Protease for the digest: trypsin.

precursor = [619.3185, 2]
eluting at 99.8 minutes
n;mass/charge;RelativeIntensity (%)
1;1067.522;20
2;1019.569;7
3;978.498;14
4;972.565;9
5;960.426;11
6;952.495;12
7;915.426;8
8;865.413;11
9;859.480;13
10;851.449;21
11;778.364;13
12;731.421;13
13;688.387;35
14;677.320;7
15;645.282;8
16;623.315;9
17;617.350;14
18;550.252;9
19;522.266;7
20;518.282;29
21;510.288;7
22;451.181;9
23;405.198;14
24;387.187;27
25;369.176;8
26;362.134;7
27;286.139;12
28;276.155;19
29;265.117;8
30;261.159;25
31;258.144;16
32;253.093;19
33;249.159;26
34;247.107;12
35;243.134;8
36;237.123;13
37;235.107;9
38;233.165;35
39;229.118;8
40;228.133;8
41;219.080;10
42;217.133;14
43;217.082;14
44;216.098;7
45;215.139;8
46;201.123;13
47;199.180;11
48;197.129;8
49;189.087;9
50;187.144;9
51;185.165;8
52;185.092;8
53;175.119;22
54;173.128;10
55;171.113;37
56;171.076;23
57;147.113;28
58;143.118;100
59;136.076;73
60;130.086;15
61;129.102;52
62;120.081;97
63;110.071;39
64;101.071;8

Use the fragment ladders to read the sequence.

With m/z 619.3185 and charge 2+, the precursor has a neutral mass of 1236.622 Da.

Start at 19.018 (water plus a proton) and follow the y series from the C-terminus:
y1 147.113: +128.095 = K
y2 276.155: +129.042 = E
y3 405.198: +129.043 = E
y4 518.282: +113.084 = L/I
y5 617.350: +99.068 = V
y6 688.387: +71.037 = A
y7 851.449: +163.062 = Y
y8 952.495: +101.046 = T
y9 1067.522: +115.027 = D
Delta (MH+ - last y): 170.11 = a gap that fits A + V, or G + L/I (order open)

b-ion ladder, read starting at the N-terminus, from a single proton (1.007):
b2 171.113: +170.106 = a gap that fits A + V, or G + L/I (order open)
b3 286.139: +115.026 = D
b4 387.187: +101.048 = T
b5 550.252: +163.065 = Y

Putting the steps together: {170.106}DTYAVLEEK. This is not a full sequence. L = Leu or Ile.

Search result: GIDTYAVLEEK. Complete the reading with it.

- GI: calculated 170.106, observed 170.106
The peptide's calculated mass is 1236.624 Da.

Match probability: 0.99
Peaks accounted for:
129.102,y1-H2O
130.086,y1-NH3
136.076,imm Y
143.118,a2
147.113,y1
171.113,b2
189.087,internal-DT-CO
201.123,internal-ID-CO
215.139,internal-LE-CO
217.082,internal-DT
229.118,internal-ID
235.107,internal-YA
237.123,internal-TY-CO
243.134,internal-LE
247.107,internal-TY-H2O
258.144,a3
265.117,internal-TY
276.155,y2
286.139,b3
369.176,b4-H2O
387.187,b4
405.198,y3
451.181,internal-DTYA
518.282,y4
550.252,b5
617.350,y5
688.387,y6
851.449,y7
952.495,y8
1067.522,y9